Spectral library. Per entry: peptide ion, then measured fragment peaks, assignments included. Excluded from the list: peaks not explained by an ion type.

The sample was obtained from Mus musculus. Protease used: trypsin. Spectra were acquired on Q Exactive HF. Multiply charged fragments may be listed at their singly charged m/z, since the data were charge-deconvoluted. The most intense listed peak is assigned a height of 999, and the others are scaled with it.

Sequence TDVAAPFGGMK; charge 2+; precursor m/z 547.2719
147.113 74 y1
189.087 122 a2
217.082 389 b2
242.149 19 int. VAA
286.140 26 int. DVA
288.155 27 a3
316.150 159 b3
335.173 20 y3
387.187 20 b4
392.197 75 y4
539.264 26 y5
636.321 999 y6
707.355 433 y7
778.390 533 y8
877.458 122 y9
Match confidence: 0.99

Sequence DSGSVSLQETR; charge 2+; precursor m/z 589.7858
145.061 12 int. SG
173.128 24 int. SL-CO
175.071 101 a2
175.119 99 y1
185.056 91 b2-H2O
187.108 14 int. SV
201.124 19 int. SL
203.066 89 b2
242.077 135 b3-H2O
260.088 29 b3
276.167 78 y2
319.125 41 a4
329.109 293 b4-H2O
331.162 13 int. SGSV
347.120 76 b4
405.209 49 y3
428.178 76 b5-H2O
451.242 22 y8-H2O^2
515.208 15 b6-H2O
533.268 173 y4
646.352 235 y5
733.384 999 y6
832.452 357 y7
919.482 102 y8
976.505 225 y9
Match confidence: 0.99

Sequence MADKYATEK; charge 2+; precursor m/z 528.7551
147.113 122 y1
175.090 123 a2
203.086 84 b2
427.716 37 y7^2
611.306 213 y5
854.427 242 y7
907.450 47 y8-H2O
925.464 620 y8
1056.503 999 precursor
Match confidence: 0.95

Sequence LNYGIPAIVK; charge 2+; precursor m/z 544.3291
141.103 56 int. PA-CO
147.113 65 y1
157.134 69 int. AI-CO
169.098 141 int. PA
171.113 37 int. GI
185.129 102 int. AI
200.140 577 a2
211.108 235 b2-NH3
228.135 725 b2
282.183 121 int. IPA
335.136 30 int. NYG
339.206 29 int. GIPA
381.251 83 int. PAIV
431.194 171 b4-NH3
527.357 999 y5
640.443 129 y6
697.465 375 y7
860.527 641 y8
Match confidence: 0.99

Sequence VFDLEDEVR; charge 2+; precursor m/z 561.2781
175.119 91 y1
201.123 55 int. DL-CO
215.139 29 int. LE-CO
219.149 377 a2
229.119 22 int. DL
243.134 17 int. LE
247.144 93 b2
263.103 44 int. FD
274.187 63 y2
362.171 142 b3
403.230 66 y3
518.257 127 y4
629.290 17 y5-H2O
647.300 215 y5
760.382 265 y6
858.386 21 y7-NH3
875.410 999 y7
1022.480 259 y8
Match confidence: 0.99